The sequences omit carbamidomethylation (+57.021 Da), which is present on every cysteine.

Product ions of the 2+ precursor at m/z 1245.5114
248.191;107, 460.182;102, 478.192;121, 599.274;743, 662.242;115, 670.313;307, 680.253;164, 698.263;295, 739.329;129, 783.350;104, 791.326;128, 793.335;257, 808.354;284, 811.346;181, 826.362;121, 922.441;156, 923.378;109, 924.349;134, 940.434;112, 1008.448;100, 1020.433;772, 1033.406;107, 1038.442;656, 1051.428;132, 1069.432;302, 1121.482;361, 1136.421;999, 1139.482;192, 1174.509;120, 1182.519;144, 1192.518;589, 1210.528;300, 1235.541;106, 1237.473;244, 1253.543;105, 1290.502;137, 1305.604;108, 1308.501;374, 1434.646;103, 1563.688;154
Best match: SASSYSDIEEIATPDSS(+79.97)APSS(+79.97)PK(+4.03) (70%); SASSYSDIEEIATPDSS(+79.97)APS(+79.97)SPK(+4.03) (15%); SASSYSDIEEIATPDS(+79.97)SAPSS(+79.97)PK(+4.03) (10%)
The doubt is over which residue is modified.
Source protein: Neuron navigator 1 (NAV1, Q8NEY1); Protein positions: 1233-1255; Taxon: Homo sapiens; Observed mass: 2489.008 Da
Marked peaks (best match):
y10: 1136.42
y5: 599.27
y10-H3PO4: 1038.44
y12: 1308.50
y6: 670.31
b10: 1069.43
y12-H3PO4: 1210.53
b7: 698.26
b8-H2O: 793.34
y11: 1237.47
y11-H3PO4: 1139.48
b8: 811.35
b7-H2O: 680.25
b11: 1182.52
y12-H2O: 1290.50
y8: 924.35
b10-H2O: 1051.43
y7-H3PO4: 739.33
b5-H2O: 478.19
y8-H3PO4: 826.36
y2: 248.19
b12-H2O: 1235.54
b12: 1253.54
a8: 783.35

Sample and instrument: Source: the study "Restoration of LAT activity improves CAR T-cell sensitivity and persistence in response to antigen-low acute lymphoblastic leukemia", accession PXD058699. Taxonomy: Homo sapiens. Proteins were digested with trypsin. The instrument in this experiment was Q Exactive HF-X. Peaks come from MaxQuant's processed lists, in which most multiply charged fragments are given as 1+.